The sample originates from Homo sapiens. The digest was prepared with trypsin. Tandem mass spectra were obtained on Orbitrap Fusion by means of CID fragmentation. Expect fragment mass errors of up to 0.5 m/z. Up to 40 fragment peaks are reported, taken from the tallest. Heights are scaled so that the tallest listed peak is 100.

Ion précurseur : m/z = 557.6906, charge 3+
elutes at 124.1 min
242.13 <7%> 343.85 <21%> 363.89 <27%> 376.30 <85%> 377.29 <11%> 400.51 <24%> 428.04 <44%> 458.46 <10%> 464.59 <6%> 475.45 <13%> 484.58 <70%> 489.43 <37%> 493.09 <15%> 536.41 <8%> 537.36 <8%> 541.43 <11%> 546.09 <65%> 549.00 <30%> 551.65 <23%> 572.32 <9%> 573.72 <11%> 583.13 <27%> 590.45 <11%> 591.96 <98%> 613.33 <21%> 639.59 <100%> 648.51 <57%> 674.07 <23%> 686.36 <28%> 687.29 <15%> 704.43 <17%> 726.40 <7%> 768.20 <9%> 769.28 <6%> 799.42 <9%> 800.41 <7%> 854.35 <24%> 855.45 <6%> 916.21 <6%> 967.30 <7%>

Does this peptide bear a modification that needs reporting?
Yes, report a TMT 6/10/11-plex tag on the N-terminus and a TMT 6/10/11-plex tag on K11.

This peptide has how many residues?
Residue count: 11.

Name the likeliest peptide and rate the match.
[+229.1629]-AALQLQLNTIK[+229.1629] (prob. 99%)

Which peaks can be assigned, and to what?
376.30: y1
489.43: y2
590.45: y3
704.43: y4
613.33: b4
726.40: b5
363.89: b5++
428.04: b6++
484.58: b7++
541.43: b8++
591.96: b9++
648.51: b10++
572.32: y3-H2O
400.51: y5-H2O++
475.45: b7-H2O++
583.13: b9-H2O++
639.59: b10-H2O++
686.36: y10++ or y4-H2O
551.65: p-H2O+++
377.29: y1 13C